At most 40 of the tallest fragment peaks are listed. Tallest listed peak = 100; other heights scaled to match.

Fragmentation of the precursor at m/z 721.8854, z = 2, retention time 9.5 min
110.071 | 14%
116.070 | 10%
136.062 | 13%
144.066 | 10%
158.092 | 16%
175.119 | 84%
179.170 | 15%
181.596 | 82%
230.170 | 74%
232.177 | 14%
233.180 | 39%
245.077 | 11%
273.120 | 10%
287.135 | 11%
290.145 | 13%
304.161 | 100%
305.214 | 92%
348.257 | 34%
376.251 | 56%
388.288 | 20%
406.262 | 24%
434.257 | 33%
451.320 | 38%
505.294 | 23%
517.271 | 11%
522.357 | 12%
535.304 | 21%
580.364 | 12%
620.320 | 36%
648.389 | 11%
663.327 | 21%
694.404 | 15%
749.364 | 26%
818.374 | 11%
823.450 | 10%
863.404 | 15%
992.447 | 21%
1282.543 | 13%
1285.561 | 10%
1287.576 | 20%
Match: [+304.2071]-AEDENEK[+304.2071], probability 99%
Cleavages seen: 6 of 6
Protein match: Proteasome adapter and scaffold protein ECM29 (Ecpas, Q6PDI5)
Measured neutral mass: 1441.756 Da
What each peak is: 305.214: intact tag, 348.257: a1, 376.251: b1, 451.320: y1, 505.294: b2, 580.364: y2, 620.320: b3, 694.404: y3, 749.364: b4, 823.450: y4, 863.404: b5, 992.447: b6

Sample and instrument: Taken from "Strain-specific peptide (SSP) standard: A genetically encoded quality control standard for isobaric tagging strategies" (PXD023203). The sample was obtained from Mus musculus. Sample details: material: liver; mixed channels: liver from 8 mouse strains (129S1/SvImJ, A/J, C57BL/6J, CAST/EiJ, NOD/ShiLtJ, NZO/HlLtJ, PWK/PhJ, WSB/EiJ). For digestion, trypsin was used. Data were collected with HCD fragmentation on Orbitrap Eclipse.